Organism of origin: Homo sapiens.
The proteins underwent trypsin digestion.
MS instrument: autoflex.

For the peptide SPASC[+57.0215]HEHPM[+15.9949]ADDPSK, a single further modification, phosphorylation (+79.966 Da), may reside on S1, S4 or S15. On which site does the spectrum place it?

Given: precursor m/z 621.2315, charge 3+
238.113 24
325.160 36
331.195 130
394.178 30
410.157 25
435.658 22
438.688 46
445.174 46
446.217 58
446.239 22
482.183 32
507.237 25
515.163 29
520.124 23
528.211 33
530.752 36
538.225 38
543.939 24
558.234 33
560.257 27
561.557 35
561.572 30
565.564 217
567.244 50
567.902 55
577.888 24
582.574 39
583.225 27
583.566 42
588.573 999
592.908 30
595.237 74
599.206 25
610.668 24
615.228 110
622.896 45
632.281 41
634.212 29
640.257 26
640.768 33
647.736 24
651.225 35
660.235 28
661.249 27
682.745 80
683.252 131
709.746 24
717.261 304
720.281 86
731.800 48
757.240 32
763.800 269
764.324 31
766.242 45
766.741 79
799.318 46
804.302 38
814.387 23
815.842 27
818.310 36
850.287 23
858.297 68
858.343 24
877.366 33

Evidence: y(13)^2 at 763.800 and y(14)^2 at 799.318. Fits S1. Does not fit S4. y(3) at 331.195, y(12)^2 at 720.281 and y(13)^2 at 763.800 can be explained by S1 but not by S15. The modified residue is S1: S[+79.9663]PASC[+57.0215]HEHPM[+15.9949]ADDPSK.

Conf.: 0.99
What each peak is: 588.573 = precursor-H3PO4^3 | 717.261 = b(13)-H3PO4^2 | 763.800 = y(13)^2 | 565.564 = y(15)^3 | 331.195 = y(3) | 615.228 = precursor-H2O^3 | 720.281 = y(12)^2 | 766.741 = b(13)^2+i | 858.297 = b(15)^2 | 446.217 = y(4) | 731.800 = y(13)-CH4SO^2 | 438.688 = y(8)^2 | 799.318 = y(14)^2 | 766.242 = b(13)^2 | 632.281 = y(6) | 651.225 = b(11)^2 | 757.240 = b(13)-H2O^2 | 640.257 = y(11)^2 | 858.343 = y(8)-H2O | 238.113 = b(3)-H3PO4